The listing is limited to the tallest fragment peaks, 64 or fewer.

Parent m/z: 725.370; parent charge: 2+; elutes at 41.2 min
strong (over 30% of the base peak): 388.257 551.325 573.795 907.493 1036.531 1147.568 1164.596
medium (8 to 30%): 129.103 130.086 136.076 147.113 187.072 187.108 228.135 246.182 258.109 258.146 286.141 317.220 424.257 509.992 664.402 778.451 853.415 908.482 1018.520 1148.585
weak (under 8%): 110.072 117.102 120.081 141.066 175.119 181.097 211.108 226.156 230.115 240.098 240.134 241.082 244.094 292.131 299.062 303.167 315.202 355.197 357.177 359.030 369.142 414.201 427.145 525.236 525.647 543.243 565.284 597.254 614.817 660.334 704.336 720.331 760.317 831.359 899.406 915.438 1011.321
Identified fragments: 129.103 y1-H2O, 130.086 y1-NH3, 136.076 imm Y, 147.113 y1, 187.072 b2, 228.135 int. VQ, 230.115 int. QE-CO, 240.098 int. QE-H2O, 244.094 int. EN, 246.182 y2, 258.109 int. QE, 258.146 a3, 286.141 b3, 317.220 y3, 357.177 int. VQE, 388.257 y4, 414.201 b4, 525.236 b5-H2O, 543.243 b5, 551.325 y5, 573.795 y10-H2O^2, 664.402 y6, 778.451 y7, 899.406 b8, 907.493 y8, 1018.520 y9-H2O, 1036.531 y9, 1147.568 y10-NH3, 1164.596 y10
Candidates, best first: {"ADVQEENLYAAVK": 0.99}
Modified residues: none; Formula: C63H100N16O23; Monoisotopic mass: 1448.7147 Da; Taxon: Homo sapiens; Neutral mass: 1448.725 Da; Order not shown by the fragments: A1-D2

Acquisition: The sample comes from Homo sapiens. Peptides were fragmented with HCD.